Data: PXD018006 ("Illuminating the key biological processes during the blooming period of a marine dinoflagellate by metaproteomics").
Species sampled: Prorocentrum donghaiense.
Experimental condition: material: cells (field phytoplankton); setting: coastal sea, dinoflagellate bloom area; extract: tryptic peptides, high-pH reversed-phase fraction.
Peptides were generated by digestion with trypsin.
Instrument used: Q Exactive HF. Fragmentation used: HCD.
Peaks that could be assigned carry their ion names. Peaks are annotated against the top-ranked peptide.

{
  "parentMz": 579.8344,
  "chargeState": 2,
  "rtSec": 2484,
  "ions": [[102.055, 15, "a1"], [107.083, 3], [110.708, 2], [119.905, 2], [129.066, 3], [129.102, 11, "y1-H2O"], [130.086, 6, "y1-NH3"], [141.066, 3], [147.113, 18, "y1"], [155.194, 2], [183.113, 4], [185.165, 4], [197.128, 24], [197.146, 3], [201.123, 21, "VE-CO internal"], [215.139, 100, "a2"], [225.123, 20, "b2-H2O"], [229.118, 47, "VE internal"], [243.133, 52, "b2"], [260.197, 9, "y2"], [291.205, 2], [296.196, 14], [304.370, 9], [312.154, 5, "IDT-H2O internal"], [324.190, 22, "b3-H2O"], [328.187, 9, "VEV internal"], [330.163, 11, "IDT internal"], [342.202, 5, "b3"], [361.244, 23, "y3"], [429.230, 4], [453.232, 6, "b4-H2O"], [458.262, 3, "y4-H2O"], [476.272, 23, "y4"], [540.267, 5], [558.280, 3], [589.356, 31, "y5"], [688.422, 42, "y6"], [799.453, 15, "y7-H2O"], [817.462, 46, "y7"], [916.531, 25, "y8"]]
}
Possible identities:
  ELVEVIDTLK - 99%
Modified residues: none | Molecular formula: C52H91N11O18 | Precursor mass error: -0.1 ppm | Intensity explained: 86% | Precursor neutral mass: 1157.654 Da | Residues whose order the peaks leave open: E1-L2